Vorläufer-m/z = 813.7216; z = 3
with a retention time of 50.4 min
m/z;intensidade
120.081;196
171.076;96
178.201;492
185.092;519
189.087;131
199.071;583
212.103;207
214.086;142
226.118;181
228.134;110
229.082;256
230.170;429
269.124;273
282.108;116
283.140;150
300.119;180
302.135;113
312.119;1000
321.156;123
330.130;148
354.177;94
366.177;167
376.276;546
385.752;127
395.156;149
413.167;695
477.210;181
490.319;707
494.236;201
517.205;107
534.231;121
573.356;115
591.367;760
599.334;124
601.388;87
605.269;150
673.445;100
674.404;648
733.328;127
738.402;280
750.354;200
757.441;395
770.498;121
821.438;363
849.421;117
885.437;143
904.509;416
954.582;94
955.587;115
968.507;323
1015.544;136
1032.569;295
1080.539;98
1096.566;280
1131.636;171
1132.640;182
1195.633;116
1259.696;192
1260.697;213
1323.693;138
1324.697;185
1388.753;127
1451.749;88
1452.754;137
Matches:
1. (+42.01)-ADTTPNGPQGAGAVQFM(+15.99)M(+15.99)TNK(+229.16)	good, 90%
Calculated mass: 2438.1409 Da
Share of listed intensity explained: 56%
Bonds covered: 7 of 20
Residues the ladder does not order: A1-D2, T4-F16
Peak identities: 312.12: b(3)-H2O+; 591.37: y(3)+; 490.32: y(2)+; 413.17: b(4)-H2O+; 674.40: y(4)-CH4SO+; 376.28: y(1)+; 230.17: tag ion; 821.44: y(5)-CH4SO+; 968.51: y(6)-CH4SO+; 738.40: y(4)+; 1096.57: y(7)-CH4SO+; 269.12: int. PNG; 229.08: b(2)+; 494.24: int. PNGPQ; 120.08: imm F; 1324.70: y(10)-CH4SO+ isotope; 366.18: int. PNGP; 283.14: int. GPQ; 330.13: b(3)+; 885.44: y(5)+; 1323.69: y(10)-CH4SO+; 1452.75: y(12)-CH4SO+ isotope; 1195.63: y(8)-CH4SO+; 573.36: y(3)-H2O+; 302.14: a(3)+; 228.13: int. GAV; 354.18: int. PQGA; 1451.75: y(12)-CH4SO+

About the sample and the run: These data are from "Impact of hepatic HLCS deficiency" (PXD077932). Taxonomy: Mus musculus. Sample conditions: run type: fraction series; material: liver; genotype: Hlcs floxed; time: 24 h fasted; tmt mix: eGFP-injected control and iCre-injected Hlcs liver knockout; fraction: 23. Protein digestion was performed with trypsin. Fragmentation: HCD; instrument: Orbitrap Fusion Lumos.